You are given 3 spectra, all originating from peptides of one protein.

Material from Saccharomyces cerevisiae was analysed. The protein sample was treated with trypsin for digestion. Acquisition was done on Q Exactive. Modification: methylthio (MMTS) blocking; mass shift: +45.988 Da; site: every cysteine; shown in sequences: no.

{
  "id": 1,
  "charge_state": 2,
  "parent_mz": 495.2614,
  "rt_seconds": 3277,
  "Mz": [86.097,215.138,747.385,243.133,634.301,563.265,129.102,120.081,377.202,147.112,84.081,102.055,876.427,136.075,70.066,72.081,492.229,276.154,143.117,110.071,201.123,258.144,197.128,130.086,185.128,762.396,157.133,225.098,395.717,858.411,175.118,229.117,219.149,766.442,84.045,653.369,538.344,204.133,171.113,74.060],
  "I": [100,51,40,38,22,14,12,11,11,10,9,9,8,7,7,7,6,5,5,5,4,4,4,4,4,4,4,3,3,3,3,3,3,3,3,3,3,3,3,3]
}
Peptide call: LELAADTEK (99%)
Marked peaks: 147.112 (y1); 276.154 (y2); 377.202 (y3); 492.229 (y4); 563.265 (y5); 634.301 (y6); 747.385 (y7); 876.427 (y8); 243.133 (b2); 129.102 (y1-18); 130.086 (y1-17); 258.144 (y2-18); 858.411 (y8-18); 215.138 (a2); 157.133 (int(LA-28)); 185.128 (int(LA)); 74.060 (T immonium); 84.045 (E-18 immonium); 84.081 (K-17 immonium); 86.097 (L/I immonium); 102.055 (E immonium)

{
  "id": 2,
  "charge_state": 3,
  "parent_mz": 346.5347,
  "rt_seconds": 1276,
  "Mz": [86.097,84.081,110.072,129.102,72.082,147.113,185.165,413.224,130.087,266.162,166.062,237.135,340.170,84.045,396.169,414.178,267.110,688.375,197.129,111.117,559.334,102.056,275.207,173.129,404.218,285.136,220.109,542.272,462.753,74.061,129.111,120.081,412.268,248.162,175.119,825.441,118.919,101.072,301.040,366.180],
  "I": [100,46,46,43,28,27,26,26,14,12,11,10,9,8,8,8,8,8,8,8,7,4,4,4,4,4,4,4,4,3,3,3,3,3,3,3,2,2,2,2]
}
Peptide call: LVHEFHKK (99%)
Marked peaks: 147.113 (y1); 74.061 (y1^2); 275.207 (y2); 412.268 (y3); 559.334 (y4); 688.375 (y5); 825.441 (y6); 413.224 (y6^2); 462.753 (y7^2); 129.102 (y1-18); 130.087 (y1-17); 404.218 (y6-18^2); 185.165 (a2); 237.135 (int(VH)); 266.162 (int(HK)); 267.110 (int(HE)); 285.136 (int(FH)); 366.180 (int(VHE)); 396.169 (int(HEF-18)); 414.178 (int(HEF)); 542.272 (int(EFHK)); 72.082 (V immonium); 84.045 (E-18 immonium); 84.081 (K-17 immonium); 86.097 (L/I immonium); 102.056 (E immonium); 110.072 (H immonium); 120.081 (F immonium)

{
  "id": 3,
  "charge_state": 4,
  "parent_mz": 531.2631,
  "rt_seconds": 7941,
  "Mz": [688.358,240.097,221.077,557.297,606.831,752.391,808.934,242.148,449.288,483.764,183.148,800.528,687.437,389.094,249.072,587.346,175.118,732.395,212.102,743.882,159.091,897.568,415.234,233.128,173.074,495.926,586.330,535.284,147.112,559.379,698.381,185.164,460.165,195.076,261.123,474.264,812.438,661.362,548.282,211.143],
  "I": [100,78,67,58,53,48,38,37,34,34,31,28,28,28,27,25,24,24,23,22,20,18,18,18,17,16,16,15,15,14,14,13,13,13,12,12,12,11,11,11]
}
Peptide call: EQCVLQYVFHSRPNLSR (99%)
Marked peaks: 175.118 (y1); 586.330 (y5); 415.234 (y7^2); 483.764 (y8^2); 557.297 (y9^2); 606.831 (y10^2); 688.358 (y11^2); 752.391 (y12^2); 808.934 (y13^2); 812.438 (y7-17); 743.882 (y12-17^2); 240.097 (b2-18); 389.094 (b3-18); 212.102 (int(PN)); 221.077 (int(CV-28)); 242.148 (int(LQ)); 249.072 (int(CV))

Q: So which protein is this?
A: DNA-directed RNA polymerase I subunit RPA190 (RPA190, P10964).